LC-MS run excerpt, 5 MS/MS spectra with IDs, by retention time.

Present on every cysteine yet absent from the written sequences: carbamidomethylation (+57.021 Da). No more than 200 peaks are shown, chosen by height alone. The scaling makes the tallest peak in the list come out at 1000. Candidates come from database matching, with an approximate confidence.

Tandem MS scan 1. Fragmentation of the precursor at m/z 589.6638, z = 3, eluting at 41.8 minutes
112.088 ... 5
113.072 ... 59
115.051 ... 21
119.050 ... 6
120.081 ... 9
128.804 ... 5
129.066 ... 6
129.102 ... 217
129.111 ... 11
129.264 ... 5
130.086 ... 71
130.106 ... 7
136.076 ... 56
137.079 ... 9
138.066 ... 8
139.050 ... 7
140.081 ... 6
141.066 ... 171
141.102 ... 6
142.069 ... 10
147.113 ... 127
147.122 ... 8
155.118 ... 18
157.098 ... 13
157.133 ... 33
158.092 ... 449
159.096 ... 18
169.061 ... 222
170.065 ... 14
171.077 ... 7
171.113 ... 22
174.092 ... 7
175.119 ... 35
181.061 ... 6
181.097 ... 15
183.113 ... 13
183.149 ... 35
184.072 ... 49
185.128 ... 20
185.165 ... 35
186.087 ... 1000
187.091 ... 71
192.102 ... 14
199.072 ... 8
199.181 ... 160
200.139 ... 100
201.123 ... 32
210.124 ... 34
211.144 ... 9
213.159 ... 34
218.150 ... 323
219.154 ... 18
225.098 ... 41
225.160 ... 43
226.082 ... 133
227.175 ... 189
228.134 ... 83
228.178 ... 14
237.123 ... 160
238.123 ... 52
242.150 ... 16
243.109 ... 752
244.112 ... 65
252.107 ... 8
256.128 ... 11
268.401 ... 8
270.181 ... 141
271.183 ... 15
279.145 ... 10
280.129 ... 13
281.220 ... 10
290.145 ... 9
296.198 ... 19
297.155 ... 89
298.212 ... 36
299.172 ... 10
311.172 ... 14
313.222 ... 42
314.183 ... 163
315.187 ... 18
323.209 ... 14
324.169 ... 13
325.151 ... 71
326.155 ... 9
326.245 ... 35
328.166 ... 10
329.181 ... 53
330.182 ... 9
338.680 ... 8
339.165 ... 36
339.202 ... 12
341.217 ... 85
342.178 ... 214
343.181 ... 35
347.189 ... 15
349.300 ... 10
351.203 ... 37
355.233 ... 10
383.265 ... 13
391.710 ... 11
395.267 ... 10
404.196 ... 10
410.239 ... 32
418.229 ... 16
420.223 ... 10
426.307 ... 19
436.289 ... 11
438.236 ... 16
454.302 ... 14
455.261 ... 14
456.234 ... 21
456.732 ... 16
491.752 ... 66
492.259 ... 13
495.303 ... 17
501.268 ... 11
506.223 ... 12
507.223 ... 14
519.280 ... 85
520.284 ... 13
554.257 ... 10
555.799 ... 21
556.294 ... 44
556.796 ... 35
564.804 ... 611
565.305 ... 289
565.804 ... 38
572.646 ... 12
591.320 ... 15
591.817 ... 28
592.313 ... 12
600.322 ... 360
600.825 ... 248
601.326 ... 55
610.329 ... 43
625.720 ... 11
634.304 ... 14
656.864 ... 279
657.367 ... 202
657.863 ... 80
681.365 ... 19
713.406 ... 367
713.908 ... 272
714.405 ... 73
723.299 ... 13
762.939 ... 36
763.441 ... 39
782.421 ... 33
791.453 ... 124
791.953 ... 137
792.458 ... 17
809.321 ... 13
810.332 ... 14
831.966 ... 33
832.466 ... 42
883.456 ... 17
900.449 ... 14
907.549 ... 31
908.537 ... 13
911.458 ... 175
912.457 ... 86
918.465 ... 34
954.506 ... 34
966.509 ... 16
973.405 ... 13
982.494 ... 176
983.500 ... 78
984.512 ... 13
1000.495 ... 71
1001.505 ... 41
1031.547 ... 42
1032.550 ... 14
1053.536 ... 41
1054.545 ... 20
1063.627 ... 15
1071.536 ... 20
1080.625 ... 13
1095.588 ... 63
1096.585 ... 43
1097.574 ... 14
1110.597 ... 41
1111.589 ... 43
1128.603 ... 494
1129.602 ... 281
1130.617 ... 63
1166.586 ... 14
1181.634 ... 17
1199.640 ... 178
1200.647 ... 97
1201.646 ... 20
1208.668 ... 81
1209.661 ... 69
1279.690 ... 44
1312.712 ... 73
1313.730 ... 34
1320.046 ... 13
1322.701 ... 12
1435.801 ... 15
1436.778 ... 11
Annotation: 147.113: y1 | 218.150: y2 | 347.189: y3 | 418.229: y4 | 519.280: y5 | 634.304: y6 | 918.465: y8 | 1031.547: y9 | 1128.603: y10 | 564.804: y10++ | 1199.640: y11 | 600.322: y11++ | 1312.712: y12 | 656.864: y12++ | 713.406: y13++ | 762.939: y14++ | 791.453: y15++ | 186.087: b2 | 243.109: b3 | 342.178: b4 | 455.261: b5 | 129.102: y1-H2O | 130.086: y1-NH3 | 200.139: y2-H2O | 201.123: y2-NH3 | 329.181: y3-H2O | 501.268: y5-H2O | 900.449: y8-H2O | 1110.597: y10-H2O | 555.799: y10-H2O++ | 556.294: y10-NH3++ | 1181.634: y11-H2O | 591.320: y11-H2O++ | 169.061: b2-NH3 | 225.098: b3-H2O | 226.082: b3-NH3 | 324.169: b4-H2O | 325.151: b4-NH3 | 438.236: b5-NH3 | 158.092: a2 | 314.183: a4 | 129.066: int. AG | 157.098: int. GV | 157.133: int. LA-CO | 183.149: int. PL-CO | 185.128: int. LA | 185.165: int. VI-CO | 199.181: int. IL-CO | 211.144: int. PL | 213.159: int. VI | 227.175: int. IL | 228.134: int. AGV | 242.150: int. LQ | 270.181: int. GVI | 298.212: int. ILA | 326.245: int. VIL | 339.202: int. PLQ | 341.217: int. AGVI | 383.265: int. GVIL | 395.267: int. ILAP | 410.239: int. APLQ | 495.303: int. PLQR | 610.329: int. PLQRN(deam) | 112.088: imm(R-NH3) | 159.096: a2 isotope | 170.065: b2-NH3 isotope | 187.091: b2 isotope | 219.154: y2 isotope | 228.178: int. IL isotope | 244.112: b3 isotope | 271.183: int. GVI isotope | 315.187: a4 isotope | 326.155: b4-NH3 isotope | 330.182: y3-H2O isotope | 343.181: b4 isotope | 520.284: y5 isotope | 556.796: y10-NH3++ isotope | 565.305: y10++ isotope | 565.804: y10++ 2nd isotope | 600.825: y11++ isotope | 601.326: y11++ 2nd isotope | 657.367: y12++ isotope | 657.863: y12++ 2nd isotope | 713.908: y13++ isotope | 714.405: y13++ 2nd isotope | 763.441: y14++ isotope | 791.953: y15++ isotope | 792.458: y15++ 2nd isotope | 1032.550: y9 isotope | 1129.602: y10 isotope | 1200.647: y11 isotope | 1201.646: y11 2nd isotope
Top hit: NAGVILAPLQRN(deam)TAEAK [0.95]
PTMs: deamidation on N12
Calculated mass: 1765.9686 Da
Matched intensity: 77%
Taxon: Homo sapiens
Order not fixed by the main ion series: N1-A2, Q10-R11

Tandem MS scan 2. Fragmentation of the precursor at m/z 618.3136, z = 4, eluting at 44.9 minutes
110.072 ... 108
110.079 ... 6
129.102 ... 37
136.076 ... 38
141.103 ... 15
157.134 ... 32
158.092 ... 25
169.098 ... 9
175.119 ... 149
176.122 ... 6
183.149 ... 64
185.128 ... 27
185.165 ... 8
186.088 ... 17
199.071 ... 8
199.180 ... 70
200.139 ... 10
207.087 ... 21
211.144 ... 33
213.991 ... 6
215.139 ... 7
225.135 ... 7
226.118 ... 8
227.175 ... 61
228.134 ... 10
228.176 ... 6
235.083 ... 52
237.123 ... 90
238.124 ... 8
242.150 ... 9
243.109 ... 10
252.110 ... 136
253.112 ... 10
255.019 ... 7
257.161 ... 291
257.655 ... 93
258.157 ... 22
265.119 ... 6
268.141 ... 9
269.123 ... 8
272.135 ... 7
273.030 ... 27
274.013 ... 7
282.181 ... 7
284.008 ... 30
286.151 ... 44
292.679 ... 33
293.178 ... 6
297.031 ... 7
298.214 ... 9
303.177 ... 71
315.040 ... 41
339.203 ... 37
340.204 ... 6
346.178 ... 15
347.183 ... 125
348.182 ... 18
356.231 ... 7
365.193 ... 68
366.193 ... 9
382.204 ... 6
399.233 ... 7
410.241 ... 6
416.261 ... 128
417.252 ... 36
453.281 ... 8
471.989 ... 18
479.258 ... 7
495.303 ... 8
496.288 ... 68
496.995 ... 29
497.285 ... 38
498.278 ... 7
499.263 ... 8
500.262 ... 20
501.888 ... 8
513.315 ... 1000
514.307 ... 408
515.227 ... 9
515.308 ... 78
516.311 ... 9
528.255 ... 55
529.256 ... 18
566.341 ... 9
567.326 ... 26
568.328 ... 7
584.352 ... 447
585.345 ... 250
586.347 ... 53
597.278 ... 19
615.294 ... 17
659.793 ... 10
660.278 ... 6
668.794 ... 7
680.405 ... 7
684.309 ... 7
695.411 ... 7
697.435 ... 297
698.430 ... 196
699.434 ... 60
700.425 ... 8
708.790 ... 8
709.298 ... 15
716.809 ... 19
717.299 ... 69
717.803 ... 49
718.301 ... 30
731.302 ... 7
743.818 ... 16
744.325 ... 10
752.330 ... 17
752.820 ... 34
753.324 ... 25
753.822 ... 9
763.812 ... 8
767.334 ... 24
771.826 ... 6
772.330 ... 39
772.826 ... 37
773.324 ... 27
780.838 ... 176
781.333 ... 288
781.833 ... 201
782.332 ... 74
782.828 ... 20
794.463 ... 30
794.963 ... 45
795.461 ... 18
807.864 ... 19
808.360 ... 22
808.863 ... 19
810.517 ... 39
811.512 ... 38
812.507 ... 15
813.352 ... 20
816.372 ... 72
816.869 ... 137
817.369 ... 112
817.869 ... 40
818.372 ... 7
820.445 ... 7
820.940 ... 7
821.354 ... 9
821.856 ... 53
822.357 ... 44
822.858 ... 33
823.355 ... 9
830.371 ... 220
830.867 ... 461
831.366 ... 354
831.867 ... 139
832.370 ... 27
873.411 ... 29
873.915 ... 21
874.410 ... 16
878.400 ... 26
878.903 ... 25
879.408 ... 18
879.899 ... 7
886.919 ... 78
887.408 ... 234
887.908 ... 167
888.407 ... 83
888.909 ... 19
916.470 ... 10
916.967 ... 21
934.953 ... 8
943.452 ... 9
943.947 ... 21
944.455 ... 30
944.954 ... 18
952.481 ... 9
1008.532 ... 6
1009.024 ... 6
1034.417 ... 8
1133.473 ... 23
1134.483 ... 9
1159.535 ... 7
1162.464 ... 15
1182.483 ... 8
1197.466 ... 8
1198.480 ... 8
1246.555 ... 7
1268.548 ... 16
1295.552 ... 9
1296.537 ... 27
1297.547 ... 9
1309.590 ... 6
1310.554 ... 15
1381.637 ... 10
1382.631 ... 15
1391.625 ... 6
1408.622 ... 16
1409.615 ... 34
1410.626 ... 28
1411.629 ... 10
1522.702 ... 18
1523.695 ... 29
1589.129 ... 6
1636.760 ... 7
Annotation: 175.119: y1 | 303.177: y2 | 416.261: y3 | 513.315: y4 | 257.161: y4++ | 584.352: y5 | 292.679: y5++ | 697.435: y6 | 810.517: y7 | 820.445: y15++ | 252.110: b2 | 365.193: b3 | 528.255: b4 | 615.294: b5 | 1162.464: b10 | 659.793: b11++ | 717.299: b12++ | 752.820: b13++ | 781.333: b14++ | 830.867: b15++ | 887.408: b16++ | 943.947: b17++ | 158.092: y1-NH3 | 286.151: y2-NH3 | 399.233: y3-NH3 | 495.303: y4-H2O | 496.288: y4-NH3 | 567.326: y5-NH3 | 680.405: y6-NH3 | 235.083: b2-NH3 | 347.183: b3-H2O | 597.278: b5-H2O | 684.309: b6-H2O | 813.352: b7-H2O | 708.790: b12-NH3++ | 743.818: b13-H2O++ | 772.330: b14-H2O++ | 821.856: b15-H2O++ | 878.400: b16-H2O++ | 500.262: a4 | 141.103: int. AP-CO | 157.134: int. LA-CO | 169.098: int. AP | 183.149: int. PL-CO | 185.128: int. LA | 199.180: int. IL-CO | 200.139: int. NL-CO | 211.144: int. PL | 227.175: int. IL | 228.134: int. NL | 242.150: int. LQ | 272.135: int. DR | 282.181: int. LAP | 298.214: int. ILA | 339.203: int. PLQ | 410.241: int. APLQ | 110.072: imm(H) | 136.076: imm(Y) | 176.122: y1 isotope | 228.176: int. IL isotope | 253.112: b2 isotope | 293.178: y5++ isotope | 340.204: int. PLQ isotope | 366.193: b3 isotope | 529.256: b4 isotope | 568.328: y5-NH3 isotope | 717.803: b12++ isotope | 718.301: b12++ 2nd isotope | 744.325: b13-H2O++ isotope | 753.324: b13++ isotope | 753.822: b13++ 2nd isotope | 772.826: b14-H2O++ isotope | 773.324: b14-H2O++ 2nd isotope | 781.833: b14++ isotope | 782.332: b14++ 2nd isotope | 782.828: b14++ 3rd isotope | 820.940: y15++ isotope | 822.357: b15-H2O++ isotope | 822.858: b15-H2O++ 2nd isotope | 823.355: b15-H2O++ 3rd isotope | 831.366: b15++ isotope | 831.867: b15++ 2nd isotope | 832.370: b15++ 3rd isotope | 878.903: b16-H2O++ isotope | 879.408: b16-H2O++ 2nd isotope | 887.908: b16++ isotope | 888.407: b16++ 2nd isotope | 888.909: b16++ 3rd isotope | 944.455: b17++ isotope | 944.954: b17++ 2nd isotope
Top hit: HNLYSSESEDRN(deam)AGVILAPLQR [0.99]
PTMs: deamidation on N12
Calculated mass: 2469.2248 Da
Matched intensity: 66%
Taxon: Homo sapiens
Order not fixed by the main ion series: H1-N2, S6-E7, S8-D10

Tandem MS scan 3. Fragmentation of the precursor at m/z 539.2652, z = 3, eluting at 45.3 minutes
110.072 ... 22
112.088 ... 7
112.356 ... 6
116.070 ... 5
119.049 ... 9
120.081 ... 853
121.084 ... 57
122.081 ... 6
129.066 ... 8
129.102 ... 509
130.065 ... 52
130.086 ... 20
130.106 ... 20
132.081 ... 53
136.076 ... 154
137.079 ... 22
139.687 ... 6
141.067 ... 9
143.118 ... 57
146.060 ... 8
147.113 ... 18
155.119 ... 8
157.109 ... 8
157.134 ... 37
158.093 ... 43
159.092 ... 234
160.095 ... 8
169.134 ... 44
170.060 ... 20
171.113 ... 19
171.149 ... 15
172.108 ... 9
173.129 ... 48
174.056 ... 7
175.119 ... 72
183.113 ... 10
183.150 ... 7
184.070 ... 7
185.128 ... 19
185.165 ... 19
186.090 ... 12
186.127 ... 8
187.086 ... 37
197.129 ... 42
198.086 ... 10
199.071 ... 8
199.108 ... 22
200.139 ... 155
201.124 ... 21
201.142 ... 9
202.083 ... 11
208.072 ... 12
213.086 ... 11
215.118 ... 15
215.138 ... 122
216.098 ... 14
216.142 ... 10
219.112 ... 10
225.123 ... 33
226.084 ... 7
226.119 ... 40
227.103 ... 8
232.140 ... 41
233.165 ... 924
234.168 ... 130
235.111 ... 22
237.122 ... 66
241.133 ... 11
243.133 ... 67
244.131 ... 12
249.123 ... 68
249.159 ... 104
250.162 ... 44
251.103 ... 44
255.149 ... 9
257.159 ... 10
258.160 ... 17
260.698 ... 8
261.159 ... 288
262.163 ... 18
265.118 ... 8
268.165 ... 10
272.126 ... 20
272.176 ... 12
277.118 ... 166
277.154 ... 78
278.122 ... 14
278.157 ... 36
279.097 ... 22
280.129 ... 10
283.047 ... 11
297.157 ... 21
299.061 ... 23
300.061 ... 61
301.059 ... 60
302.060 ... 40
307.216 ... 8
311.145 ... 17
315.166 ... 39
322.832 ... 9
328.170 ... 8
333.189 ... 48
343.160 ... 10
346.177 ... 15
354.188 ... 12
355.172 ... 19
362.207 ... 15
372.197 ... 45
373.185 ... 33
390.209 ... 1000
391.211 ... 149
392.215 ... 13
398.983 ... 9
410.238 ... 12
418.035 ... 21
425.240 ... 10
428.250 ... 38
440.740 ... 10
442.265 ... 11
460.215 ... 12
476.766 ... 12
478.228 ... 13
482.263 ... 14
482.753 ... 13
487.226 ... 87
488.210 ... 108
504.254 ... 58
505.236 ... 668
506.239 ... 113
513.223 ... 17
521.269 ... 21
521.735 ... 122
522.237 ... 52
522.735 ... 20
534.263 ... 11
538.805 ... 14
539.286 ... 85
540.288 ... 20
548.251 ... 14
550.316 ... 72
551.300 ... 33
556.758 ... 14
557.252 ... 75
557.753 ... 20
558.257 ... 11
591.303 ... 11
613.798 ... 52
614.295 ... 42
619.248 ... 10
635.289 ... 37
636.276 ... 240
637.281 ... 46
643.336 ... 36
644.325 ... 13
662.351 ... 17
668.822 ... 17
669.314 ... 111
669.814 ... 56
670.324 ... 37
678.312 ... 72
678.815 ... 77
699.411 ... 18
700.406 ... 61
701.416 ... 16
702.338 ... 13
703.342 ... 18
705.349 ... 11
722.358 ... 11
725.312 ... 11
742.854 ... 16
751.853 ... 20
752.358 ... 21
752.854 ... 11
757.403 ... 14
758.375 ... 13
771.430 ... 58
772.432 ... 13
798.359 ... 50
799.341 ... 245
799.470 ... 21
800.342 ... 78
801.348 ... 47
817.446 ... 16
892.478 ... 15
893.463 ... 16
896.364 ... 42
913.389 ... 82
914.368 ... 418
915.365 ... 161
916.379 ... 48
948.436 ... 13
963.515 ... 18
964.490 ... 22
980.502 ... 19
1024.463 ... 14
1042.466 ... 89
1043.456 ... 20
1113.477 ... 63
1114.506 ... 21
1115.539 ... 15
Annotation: 175.119: y1 | 232.140: y2 | 333.189: y3 | 505.236: y5 | 636.276: y6 | 799.341: y7 | 914.368: y8 | 1042.466: y9 | 521.735: y9++ | 557.252: y10++ | 678.312: y12++ | 751.853: y13++ | 261.159: b2 | 390.209: b3 | 817.446: b7 | 980.502: b8 | 613.798: b10++ | 157.109: y1-H2O | 158.093: y1-NH3 | 373.185: y4-NH3 | 487.226: y5-H2O | 488.210: y5-NH3 | 619.248: y6-NH3 | 896.364: y8-H2O | 1024.463: y9-H2O | 513.223: y9-NH3++ | 548.251: y10-H2O++ | 669.314: y12-H2O++ | 742.854: y13-H2O++ | 372.197: b3-H2O | 233.165: a2 | 362.207: a3 | 157.134: int. LA-CO | 185.128: int. LA | 198.086: int. GTG-H2O | 200.139: int. AK | 215.138: int. EL-CO | 216.098: int. GTG | 225.123: int. EL-H2O | 243.133: int. EL | 244.131: int. KD | 249.123: int. FE-CO | 251.103: int. DY-CO | 277.118: int. FE | 279.097: int. DY | 315.166: int. AKD | 428.250: int. LAKD | 442.265: int. ELAK | 478.228: int. AKDY | 112.088: imm(R-NH3) | 120.081: imm(F) | 136.076: imm(Y) | 121.084: imm(F) isotope | 137.079: imm(Y) isotope | 201.142: int. AK isotope | 216.142: int. EL-CO isotope | 234.168: a2 isotope | 262.163: b2 isotope | 278.122: int. FE isotope | 391.211: b3 isotope | 392.215: b3 2nd isotope | 506.239: y5 isotope | 522.237: y9++ isotope | 522.735: y9++ 2nd isotope | 557.753: y10++ isotope | 558.257: y10++ 2nd isotope | 614.295: b10++ isotope | 637.281: y6 isotope | 669.814: y12-H2O++ isotope | 678.815: y12++ isotope | 752.358: y13++ isotope | 752.854: y13++ 2nd isotope | 800.342: y7 isotope | 801.348: y7 2nd isotope | 915.365: y8 isotope
Top hit: LFELAKDYMN(deam)GTGR [0.99]
PTMs: deamidation on N10
Calculated mass: 1614.7712 Da
Matched intensity: 69%
Taxon: Homo sapiens
Order not fixed by the main ion series: none

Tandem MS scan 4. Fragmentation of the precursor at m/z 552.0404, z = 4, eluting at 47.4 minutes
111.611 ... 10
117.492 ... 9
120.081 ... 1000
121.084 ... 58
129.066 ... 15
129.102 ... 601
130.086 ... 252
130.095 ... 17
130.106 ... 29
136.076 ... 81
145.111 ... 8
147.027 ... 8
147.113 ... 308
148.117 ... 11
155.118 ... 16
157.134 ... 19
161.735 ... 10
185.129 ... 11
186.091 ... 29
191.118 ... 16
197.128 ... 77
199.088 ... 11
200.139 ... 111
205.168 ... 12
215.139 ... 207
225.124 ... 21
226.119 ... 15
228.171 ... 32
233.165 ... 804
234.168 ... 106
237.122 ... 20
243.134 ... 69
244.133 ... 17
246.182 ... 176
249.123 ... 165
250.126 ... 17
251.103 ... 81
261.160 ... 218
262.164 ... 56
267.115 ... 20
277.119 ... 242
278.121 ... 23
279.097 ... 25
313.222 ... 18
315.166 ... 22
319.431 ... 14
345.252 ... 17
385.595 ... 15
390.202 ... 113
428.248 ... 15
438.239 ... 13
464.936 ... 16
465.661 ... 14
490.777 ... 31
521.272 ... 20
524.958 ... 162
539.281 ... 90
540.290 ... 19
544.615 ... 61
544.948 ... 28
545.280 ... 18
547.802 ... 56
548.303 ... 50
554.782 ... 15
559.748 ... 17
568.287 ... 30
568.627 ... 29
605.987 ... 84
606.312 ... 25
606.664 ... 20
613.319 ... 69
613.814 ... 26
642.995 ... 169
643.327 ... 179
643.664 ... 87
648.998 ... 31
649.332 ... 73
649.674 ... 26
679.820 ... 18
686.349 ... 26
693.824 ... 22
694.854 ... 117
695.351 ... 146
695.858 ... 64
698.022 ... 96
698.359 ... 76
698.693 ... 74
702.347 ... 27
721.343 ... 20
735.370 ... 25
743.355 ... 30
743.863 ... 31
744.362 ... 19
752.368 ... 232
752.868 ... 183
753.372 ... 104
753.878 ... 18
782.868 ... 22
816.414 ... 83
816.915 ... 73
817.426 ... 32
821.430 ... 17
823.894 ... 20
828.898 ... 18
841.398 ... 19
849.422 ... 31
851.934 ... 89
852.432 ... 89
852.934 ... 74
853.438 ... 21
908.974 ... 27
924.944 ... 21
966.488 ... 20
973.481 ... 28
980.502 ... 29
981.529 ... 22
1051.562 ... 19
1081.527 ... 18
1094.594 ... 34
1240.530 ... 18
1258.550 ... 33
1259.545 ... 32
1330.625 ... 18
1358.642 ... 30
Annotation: 147.113: y1 | 246.182: y2 | 345.252: y3 | 490.777: y9++ | 1094.594: y10 | 547.802: y10++ | 613.319: y11++ | 694.854: y12++ | 752.368: y13++ | 816.414: y14++ | 544.615: y14+++ | 851.934: y15++ | 568.287: y15+++ | 605.987: y16+++ | 648.998: y17+++ | 698.022: y18+++ | 261.160: b2 | 390.202: b3 | 980.502: b8 | 129.102: y1-H2O | 130.086: y1-NH3 | 228.171: y2-H2O | 215.139: y4-NH3++ | 743.355: y13-H2O++ | 233.165: a2 | 157.134: int. LA-CO | 185.129: int. LA | 200.139: int. AK | 225.124: int. EL-H2O | 243.134: int. EL | 249.123: int. FE-CO | 251.103: int. DY-CO | 277.119: int. FE | 279.097: int. DY | 313.222: int. LAK | 315.166: int. AKD | 428.248: int. LAKD | 120.081: imm(F) | 136.076: imm(Y) | 121.084: imm(F) isotope | 130.106: y1-H2O isotope | 148.117: y1 isotope | 234.168: a2 isotope | 250.126: int. FE-CO isotope | 262.164: b2 isotope | 278.121: int. FE isotope | 544.948: y14+++ isotope | 545.280: y14+++ 2nd isotope | 548.303: y10++ isotope | 568.627: y15+++ isotope | 695.351: y12++ isotope | 695.858: y12++ 2nd isotope | 698.359: y18+++ isotope | 698.693: y18+++ 2nd isotope | 743.863: y13-H2O++ isotope | 744.362: y13-H2O++ 2nd isotope | 752.868: y13++ isotope | 753.372: y13++ 2nd isotope | 753.878: y13++ 3rd isotope | 816.915: y14++ isotope | 852.432: y15++ isotope | 852.934: y15++ 2nd isotope | 853.438: y15++ 3rd isotope
Top hit: LFELAKDYMNGTGRYTVVK [0.99]
PTMs: none
Calculated mass: 2204.1300 Da
Matched intensity: 79%
Taxon: Homo sapiens
Order not fixed by the main ion series: G11-T16

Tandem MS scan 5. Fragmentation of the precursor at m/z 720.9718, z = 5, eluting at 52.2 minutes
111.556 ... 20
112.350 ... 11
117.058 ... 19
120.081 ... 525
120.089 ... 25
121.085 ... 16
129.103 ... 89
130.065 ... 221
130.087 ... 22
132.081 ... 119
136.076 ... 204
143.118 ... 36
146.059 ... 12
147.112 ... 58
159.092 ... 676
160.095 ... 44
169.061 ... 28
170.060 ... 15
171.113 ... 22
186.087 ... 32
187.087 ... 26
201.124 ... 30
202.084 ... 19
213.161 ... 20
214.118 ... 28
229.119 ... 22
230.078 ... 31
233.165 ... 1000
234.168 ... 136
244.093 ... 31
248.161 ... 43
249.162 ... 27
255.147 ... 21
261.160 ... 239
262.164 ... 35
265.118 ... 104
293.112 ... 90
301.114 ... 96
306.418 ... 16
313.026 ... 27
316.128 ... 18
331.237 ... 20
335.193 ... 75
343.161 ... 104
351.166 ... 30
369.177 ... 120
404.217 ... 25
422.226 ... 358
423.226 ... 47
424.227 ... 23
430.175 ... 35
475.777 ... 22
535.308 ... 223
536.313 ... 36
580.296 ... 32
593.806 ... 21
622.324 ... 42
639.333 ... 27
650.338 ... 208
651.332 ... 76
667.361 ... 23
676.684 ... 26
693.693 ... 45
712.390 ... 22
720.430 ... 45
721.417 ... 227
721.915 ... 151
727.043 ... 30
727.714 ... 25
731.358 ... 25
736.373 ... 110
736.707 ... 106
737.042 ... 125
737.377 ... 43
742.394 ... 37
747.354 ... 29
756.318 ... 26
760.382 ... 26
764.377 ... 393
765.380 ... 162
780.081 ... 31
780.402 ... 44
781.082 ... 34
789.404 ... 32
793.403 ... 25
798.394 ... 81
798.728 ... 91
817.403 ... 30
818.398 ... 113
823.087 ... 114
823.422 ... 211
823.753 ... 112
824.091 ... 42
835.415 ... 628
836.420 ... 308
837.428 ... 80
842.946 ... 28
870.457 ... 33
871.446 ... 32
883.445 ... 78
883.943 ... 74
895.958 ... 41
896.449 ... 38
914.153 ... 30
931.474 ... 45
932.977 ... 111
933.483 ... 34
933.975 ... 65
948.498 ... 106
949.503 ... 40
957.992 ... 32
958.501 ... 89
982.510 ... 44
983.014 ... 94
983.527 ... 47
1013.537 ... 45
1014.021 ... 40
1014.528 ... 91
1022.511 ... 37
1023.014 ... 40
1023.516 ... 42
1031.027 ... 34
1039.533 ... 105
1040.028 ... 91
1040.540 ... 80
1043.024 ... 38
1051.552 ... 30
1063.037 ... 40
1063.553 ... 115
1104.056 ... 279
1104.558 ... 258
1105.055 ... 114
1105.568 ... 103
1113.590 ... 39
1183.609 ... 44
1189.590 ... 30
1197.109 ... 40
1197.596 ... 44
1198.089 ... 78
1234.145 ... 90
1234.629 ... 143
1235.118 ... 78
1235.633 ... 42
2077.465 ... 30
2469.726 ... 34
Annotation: 147.112: y1 | 248.161: y2 | 335.193: y3 | 422.226: y4 | 535.308: y5 | 650.338: y6 | 764.377: y7 | 835.415: y8 | 948.498: y9 | 1014.021: y18++ | 261.160: b2 | 1063.037: b17++ | 780.081: b19+++ | 1234.145: b20++ | 823.087: b20+++ | 129.103: y1-H2O | 130.087: y1-NH3 | 159.092: y3-H2O++ | 404.217: y4-H2O | 747.354: y7-NH3 | 817.403: y8-H2O | 818.398: y8-NH3 | 931.474: y9-NH3 | 1104.056: b18-NH3++ | 233.165: a2 | 186.087: int. AN | 201.124: int. IS | 202.084: int. SN | 213.161: int. VL | 214.118: int. VN | 229.119: int. DI | 230.078: int. ND | 244.093: int. NE | 265.118: int. YE-CO | 293.112: int. YE | 301.114: int. AND | 316.128: int. EW | 343.161: int. VNE | 430.175: int. NEW | 120.081: imm(F) | 136.076: imm(Y) | 121.085: imm(F) isotope | 234.168: a2 isotope | 262.164: b2 isotope | 423.226: y4 isotope | 424.227: y4 2nd isotope | 536.313: y5 isotope | 765.380: y7 isotope | 823.422: b20+++ isotope | 823.753: b20+++ 2nd isotope | 824.091: b20+++ 3rd isotope | 836.420: y8 isotope | 837.428: y8 2nd isotope | 949.503: y9 isotope | 1014.528: y18++ isotope | 1104.558: b18-NH3++ isotope | 1105.055: b18-NH3++ 2nd isotope
Top hit: FIYESDVLWKHRSNIHVVNEWIANDISSTK [0.99]
PTMs: none
Calculated mass: 3599.8161 Da
Matched intensity: 63%
Taxon: Homo sapiens
Order not fixed by the main ion series: F1-I2, Y3-R12, S13-V17, V18-N19

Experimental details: Organism of origin: Homo sapiens. The peptides result from digestion with trypsin. Method used for fragmentation: HCD.